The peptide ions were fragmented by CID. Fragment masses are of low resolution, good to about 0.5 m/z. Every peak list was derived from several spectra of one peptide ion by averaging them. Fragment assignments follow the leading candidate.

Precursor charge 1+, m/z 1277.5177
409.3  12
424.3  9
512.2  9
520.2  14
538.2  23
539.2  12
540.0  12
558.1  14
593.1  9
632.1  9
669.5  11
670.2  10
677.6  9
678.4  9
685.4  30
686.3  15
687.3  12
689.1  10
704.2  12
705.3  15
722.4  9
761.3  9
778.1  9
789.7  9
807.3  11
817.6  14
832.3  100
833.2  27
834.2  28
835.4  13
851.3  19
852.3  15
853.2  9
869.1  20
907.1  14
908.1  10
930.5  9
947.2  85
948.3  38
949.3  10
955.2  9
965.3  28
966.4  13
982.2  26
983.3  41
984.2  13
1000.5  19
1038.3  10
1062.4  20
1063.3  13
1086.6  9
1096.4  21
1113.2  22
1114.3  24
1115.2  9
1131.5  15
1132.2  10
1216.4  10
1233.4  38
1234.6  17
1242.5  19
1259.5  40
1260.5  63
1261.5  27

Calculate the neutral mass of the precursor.
The expression (m/z − 1.00728) × 1 evaluates to 1276.510 Da.

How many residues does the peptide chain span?
Its length is 10 residues.

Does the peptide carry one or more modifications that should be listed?
No modification to report.

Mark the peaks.
409.3 -> y3, 520.2 -> y4-H2O, 538.2 -> y4, 593.1 -> b5, 685.4 -> y5, 686.3 -> y5 isotope, 832.3 -> y6, 833.2 -> y6 isotope, 851.3 -> b7-H2O, 947.2 -> y7, 948.3 -> y7 isotope, 982.2 -> b8-H2O, 983.3 -> b8-NH3, 984.2 -> b8-NH3 isotope, 1062.4 -> y8, 1063.3 -> y8 isotope, 1131.5 -> b9, 1259.5 -> precursor-H2O, 1260.5 -> precursor-NH3

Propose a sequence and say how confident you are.
TNDDFFEMMK
Conf.: firm

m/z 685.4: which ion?
Peak m/z 685.4 -> y5: the last 5 residues (FEMMK), charge 1+.

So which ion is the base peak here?
The peak at m/z 832.3 is assigned to y6, which represents the last 6 residues (FFEMMK), charge 1+.